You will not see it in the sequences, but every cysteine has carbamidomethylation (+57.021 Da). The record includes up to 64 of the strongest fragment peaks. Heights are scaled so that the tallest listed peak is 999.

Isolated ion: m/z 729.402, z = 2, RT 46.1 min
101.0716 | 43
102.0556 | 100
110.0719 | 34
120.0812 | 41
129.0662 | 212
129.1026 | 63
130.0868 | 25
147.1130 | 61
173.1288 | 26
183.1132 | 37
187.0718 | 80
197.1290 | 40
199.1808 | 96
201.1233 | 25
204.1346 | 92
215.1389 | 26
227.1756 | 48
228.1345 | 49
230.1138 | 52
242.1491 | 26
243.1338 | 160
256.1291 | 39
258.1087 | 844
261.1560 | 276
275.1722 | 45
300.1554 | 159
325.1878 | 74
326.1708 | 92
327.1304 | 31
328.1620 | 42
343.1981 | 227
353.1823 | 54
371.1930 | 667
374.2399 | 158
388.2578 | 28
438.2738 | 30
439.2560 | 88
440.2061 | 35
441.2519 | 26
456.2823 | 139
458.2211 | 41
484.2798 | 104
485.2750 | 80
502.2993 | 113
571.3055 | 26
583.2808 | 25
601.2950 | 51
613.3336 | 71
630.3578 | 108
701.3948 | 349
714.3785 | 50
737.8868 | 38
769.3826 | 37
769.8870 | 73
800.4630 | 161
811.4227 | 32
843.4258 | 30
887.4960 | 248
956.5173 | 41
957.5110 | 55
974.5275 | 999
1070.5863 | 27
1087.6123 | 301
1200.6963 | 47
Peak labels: 147.11 is y(1) +K, 204.13 is y(2) +G, 261.16 is y(3) +G, 374.24 is y(4) +I, 502.30 is y(5) +Q, 630.36 is y(6) +Q, 701.39 is y(7) +A, 800.46 is y(8) +V, 887.50 is y(9) +S, 974.53 is y(10) +S, 1087.61 is y(11) +I, 1200.70 is y(12) +L, 129.07 is b(2) +AG, 258.11 is b(3) +E, 371.19 is b(4) +L, 484.28 is b(5) +I, 571.31 is b(6) +S, 129.10 is y(1)-H2O, 130.09 is y(1)-NH3, 485.28 is y(5)-NH3, 613.33 is y(6)-NH3, 1070.59 is y(11)-NH3, 353.18 is b(4)-H2O, 101.07 is a(2), 230.11 is a(3), 343.20 is a(4), 456.28 is a(5), 173.13 is internal-IS-CO, 183.11 is internal-IS-H2O, 187.07 is internal-GE, 199.18 is internal-LI-CO, 201.12 is internal-IS, 215.14 is internal-EL-CO, 227.18 is internal-LI, 228.13 is internal-IGG, 242.15 is internal-QI, 243.13 is internal-EL, 300.16 is internal-GEL, 328.16 is internal-AQQ, 441.25 is internal-AQQI, 102.06 is E immonium
Suggested sequence: AGELISSVAQQIGGK - very strong
PTMs: none
Molecular formula: C62H108N18O22
Backbone bonds with an ion: 13 of 14
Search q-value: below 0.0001
Protein match: Alanine--tRNA ligase (alaS, Q7N7A5)
Residues: 829-843
Species: Photorhabdus laumondii
Neutral mass: 1456.789 Da
Order not shown by the fragments: A1-G2

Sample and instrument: The sample is from Photorhabdus laumondii. Digestion enzyme: trypsin. For these measurements the instrument was Q Exactive.